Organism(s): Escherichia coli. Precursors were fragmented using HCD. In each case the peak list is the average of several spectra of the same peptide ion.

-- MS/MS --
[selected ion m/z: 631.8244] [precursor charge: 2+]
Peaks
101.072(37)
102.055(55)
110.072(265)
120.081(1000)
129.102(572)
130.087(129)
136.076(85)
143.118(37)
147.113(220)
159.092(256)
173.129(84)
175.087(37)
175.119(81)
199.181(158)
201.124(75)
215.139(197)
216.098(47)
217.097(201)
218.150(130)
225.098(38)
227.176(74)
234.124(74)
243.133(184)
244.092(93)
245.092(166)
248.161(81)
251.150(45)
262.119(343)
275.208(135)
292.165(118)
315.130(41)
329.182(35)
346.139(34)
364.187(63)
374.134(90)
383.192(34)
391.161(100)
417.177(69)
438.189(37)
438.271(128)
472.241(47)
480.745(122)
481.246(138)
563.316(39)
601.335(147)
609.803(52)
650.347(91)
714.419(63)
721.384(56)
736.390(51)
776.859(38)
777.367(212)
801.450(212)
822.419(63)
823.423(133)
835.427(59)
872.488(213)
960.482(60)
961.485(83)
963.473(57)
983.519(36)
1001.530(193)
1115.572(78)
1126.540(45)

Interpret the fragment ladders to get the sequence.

Neutral mass 1261.634 Da (precursor m/z 631.8244, 2+).

y ions: C-terminus first, starting mass water plus a proton (19.018):
y1 147.113: +128.095 = K
y2 275.208: +128.095 = K
y3 438.271: +163.063 = Y
y4 601.335: +163.064 = Y
y5 714.419: +113.084 = L/I
y6 801.450: +87.031 = S
y7 872.488: +71.038 = A
y8 1001.530: +129.042 = E
y9 1115.572: +114.042 = N
Last y ion to whole peptide (MH+): 147.07 = F

b ladder as read from the N-terminus, with a proton (1.007) as the base:
b2 262.119: +261.112 = a gap that may be F + N (this step gives no order)
b3 391.161: +129.042 = E

Matched peptide: FNEASIYYKK. Calculated mass: 1261.634 Da. The ladders do not distinguish L from I.

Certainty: 0.99
Peak labels:
mz,ion
147.11,y1
275.21,y2
438.27,y3
601.34,y4
714.42,y5
801.45,y6
872.49,y7
1001.53,y8
1115.57,y9
262.12,b2
391.16,b3
129.10,y1-H2O
130.09,y1-NH3
983.52,y8-H2O
245.09,b2-NH3
374.13,b3-NH3
234.12,a2
173.13,internal SI-CO
201.12,internal SI
216.10,internal NE-CO
244.09,internal NE
292.17,internal YK
315.13,internal NEA
364.19,internal SIY
102.06,E immonium
120.08,F immonium
136.08,Y immonium